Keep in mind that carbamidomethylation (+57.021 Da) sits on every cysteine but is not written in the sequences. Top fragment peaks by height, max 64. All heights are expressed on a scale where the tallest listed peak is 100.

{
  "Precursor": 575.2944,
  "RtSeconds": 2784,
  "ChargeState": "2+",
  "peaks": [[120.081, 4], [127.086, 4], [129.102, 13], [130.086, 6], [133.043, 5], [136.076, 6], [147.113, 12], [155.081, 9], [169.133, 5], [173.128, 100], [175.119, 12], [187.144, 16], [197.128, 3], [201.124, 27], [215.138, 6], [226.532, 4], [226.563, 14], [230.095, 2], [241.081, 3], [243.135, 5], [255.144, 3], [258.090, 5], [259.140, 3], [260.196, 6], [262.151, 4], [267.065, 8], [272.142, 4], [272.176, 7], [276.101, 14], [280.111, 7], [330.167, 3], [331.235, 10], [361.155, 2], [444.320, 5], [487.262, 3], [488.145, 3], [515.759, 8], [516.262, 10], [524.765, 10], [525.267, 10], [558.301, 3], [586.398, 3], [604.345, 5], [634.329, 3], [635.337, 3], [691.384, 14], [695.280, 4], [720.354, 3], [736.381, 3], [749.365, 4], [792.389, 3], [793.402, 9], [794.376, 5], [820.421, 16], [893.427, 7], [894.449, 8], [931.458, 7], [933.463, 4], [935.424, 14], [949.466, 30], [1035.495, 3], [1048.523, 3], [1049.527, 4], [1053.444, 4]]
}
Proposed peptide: SLEESCIALK
Est. probability: 99%
PTMs: only the fixed ones
Chemical formula: C48H84N12O18S
Precursor error: -0.4 ppm
Backbone bonds with an ion: 8 of 9
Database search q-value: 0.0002
Species: Fervidobacterium pennivorans
Observed mass: 1148.574 Da
Fragment matches: 129.102: y1-H2O, 130.086: y1-NH3, 133.043: imm. C(cam), 147.113: y1, 173.128: a2, 201.124: b2, 215.138: int. LE-CO, 243.135: int. LE, 260.196: y2, 330.167: b3, 331.235: y3, 361.155: int. SCI, 444.320: y4, 604.345: y5, 691.384: y6, 820.421: y7, 931.458: y8-H2O, 949.466: y8

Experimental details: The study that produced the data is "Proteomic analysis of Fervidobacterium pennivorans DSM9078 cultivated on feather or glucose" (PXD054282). Species: Fervidobacterium pennivorans DSM 9078. Sample details: strain: DSM 9078; genome: CP003260. For digestion, trypsin was used. Spectrometer: Orbitrap Exploris 480.